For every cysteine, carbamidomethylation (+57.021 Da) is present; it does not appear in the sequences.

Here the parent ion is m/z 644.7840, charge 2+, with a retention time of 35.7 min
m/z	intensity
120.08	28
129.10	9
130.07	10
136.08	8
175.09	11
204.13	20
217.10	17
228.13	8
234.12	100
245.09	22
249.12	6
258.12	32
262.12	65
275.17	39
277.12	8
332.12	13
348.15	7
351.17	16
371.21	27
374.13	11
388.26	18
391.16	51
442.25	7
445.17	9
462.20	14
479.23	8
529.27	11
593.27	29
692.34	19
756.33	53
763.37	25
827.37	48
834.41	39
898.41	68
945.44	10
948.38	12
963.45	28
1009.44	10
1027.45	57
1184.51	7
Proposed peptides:
1) NFEAAYNQM[Oxidation]GK [0.99]
Calculated mass: 1287.5554 Da; Error: -1.5 ppm; Bond coverage: 8 of 10; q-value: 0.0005; Precursor neutral mass: 1287.553 Da; Order not fixed by the main ion series: N1-F2, G10-K11
Peak identities: y2 = 204.13, y3 = 351.17, y4 = 479.23, y5 = 593.27, y6 = 756.33, y7 = 827.37, y8 = 898.41, y9 = 1027.45, b2 = 262.12, b3 = 391.16, b4 = 462.20, y1-H2O = 129.10, y5-CH4SO = 529.27, y6-CH4SO = 692.34, y7-CH4SO = 763.37, y8-CH4SO = 834.41, y9-CH4SO = 963.45, y9-H2O = 1009.44, b2-NH3 = 245.09, b3-NH3 = 374.13, b4-NH3 = 445.17, a2 = 234.12, internal FE-CO = 249.12, internal FE = 277.12, internal FEA = 348.15, Imm-F = 120.08, Imm-Y = 136.08

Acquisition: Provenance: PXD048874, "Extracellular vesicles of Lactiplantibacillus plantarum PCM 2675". Sample conditions: organism: Lactiplantibacillus plantarum; strain: PCM 2675; material: extracellular vesicles; medium: MRS agar. Protease used: trypsin. Which instrument? Q Exactive HF.